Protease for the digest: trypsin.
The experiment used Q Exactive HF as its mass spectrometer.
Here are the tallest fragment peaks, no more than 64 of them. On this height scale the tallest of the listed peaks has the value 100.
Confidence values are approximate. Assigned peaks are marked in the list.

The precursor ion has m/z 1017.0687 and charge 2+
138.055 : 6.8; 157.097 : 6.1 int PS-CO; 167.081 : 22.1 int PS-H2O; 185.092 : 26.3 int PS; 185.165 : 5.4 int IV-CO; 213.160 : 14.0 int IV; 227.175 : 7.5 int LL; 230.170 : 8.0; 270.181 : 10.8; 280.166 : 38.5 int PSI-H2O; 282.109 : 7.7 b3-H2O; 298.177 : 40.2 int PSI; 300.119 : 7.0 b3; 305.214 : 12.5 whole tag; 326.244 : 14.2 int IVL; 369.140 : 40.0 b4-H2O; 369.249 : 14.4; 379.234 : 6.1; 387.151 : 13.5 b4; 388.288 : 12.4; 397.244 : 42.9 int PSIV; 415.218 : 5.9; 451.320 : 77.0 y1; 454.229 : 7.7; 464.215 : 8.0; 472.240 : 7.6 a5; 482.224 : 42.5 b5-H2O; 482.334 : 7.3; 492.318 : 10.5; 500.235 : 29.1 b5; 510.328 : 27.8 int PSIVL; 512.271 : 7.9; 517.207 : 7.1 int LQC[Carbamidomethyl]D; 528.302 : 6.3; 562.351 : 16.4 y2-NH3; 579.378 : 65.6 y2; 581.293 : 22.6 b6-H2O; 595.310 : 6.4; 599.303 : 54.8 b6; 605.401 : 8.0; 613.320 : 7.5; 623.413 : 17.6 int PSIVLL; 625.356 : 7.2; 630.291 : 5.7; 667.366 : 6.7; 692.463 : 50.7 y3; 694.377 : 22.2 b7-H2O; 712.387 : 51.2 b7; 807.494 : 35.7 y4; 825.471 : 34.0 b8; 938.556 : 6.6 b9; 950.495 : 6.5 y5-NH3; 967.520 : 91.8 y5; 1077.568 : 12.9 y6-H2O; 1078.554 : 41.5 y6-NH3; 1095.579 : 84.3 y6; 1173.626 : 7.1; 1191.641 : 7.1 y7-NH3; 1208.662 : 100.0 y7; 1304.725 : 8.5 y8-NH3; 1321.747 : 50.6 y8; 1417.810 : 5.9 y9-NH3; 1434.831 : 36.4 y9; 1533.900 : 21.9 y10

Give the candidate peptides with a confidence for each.
SDPSIVLLLQC[Carbamidomethyl]DIQK[TMTpro]
Assignment confidence: 0.95

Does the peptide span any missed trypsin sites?
Count: 0.

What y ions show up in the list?
y1, y2, y3, y4, y5, y6, y7, y8, y9 and y10.

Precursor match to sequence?
Referenced to the computed m/z of 1017.0672, the error is +1.4 ppm.